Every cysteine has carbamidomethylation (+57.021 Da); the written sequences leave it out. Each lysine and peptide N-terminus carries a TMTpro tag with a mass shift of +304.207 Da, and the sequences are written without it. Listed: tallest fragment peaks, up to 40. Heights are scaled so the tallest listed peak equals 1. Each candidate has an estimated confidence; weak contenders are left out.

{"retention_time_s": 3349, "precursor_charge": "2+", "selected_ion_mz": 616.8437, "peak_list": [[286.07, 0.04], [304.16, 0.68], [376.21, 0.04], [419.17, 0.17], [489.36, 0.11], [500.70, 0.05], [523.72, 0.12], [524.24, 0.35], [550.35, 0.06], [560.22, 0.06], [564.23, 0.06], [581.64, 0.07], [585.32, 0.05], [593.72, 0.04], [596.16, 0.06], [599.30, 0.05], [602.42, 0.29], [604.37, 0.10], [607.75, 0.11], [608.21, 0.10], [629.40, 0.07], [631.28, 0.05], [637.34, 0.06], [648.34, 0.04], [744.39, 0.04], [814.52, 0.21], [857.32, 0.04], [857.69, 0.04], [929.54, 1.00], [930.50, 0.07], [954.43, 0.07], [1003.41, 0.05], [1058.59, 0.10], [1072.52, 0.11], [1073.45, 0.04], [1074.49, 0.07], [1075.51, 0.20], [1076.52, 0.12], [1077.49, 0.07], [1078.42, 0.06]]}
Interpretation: ALLPDDER
Probability: 0.99
Not ruled out: none
Modified residues: only the fixed ones; Chemical formula: C47[13C]7H90N12[15N]2O18; Monoisotopic mass: 1231.6733 Da; Precursor mass error: -0.4 ppm; Backbone bonds with an ion: 6 of 7; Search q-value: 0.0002; Stretches of unproven order: P4-D5
Peak assignments:
304.16  y2
419.17  y3
631.28  y5
744.39  y6
857.32  y7
376.21  b1
489.36  b2
602.42  b3
814.52  b5
929.54  b6
1058.59  b7
286.07  y2-H2O
607.75  precursor-H2O²⁺
930.50  b6 isotope

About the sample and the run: The specimen is from Streptomyces formicae. Sample details: material: whole-cell biomass; medium: SFM agar; time: 5 days growth. The digestion used trypsin. Spectra from Orbitrap Eclipse, fragmentation method CID. The fragment scans are low resolution (about ±0.5 m/z).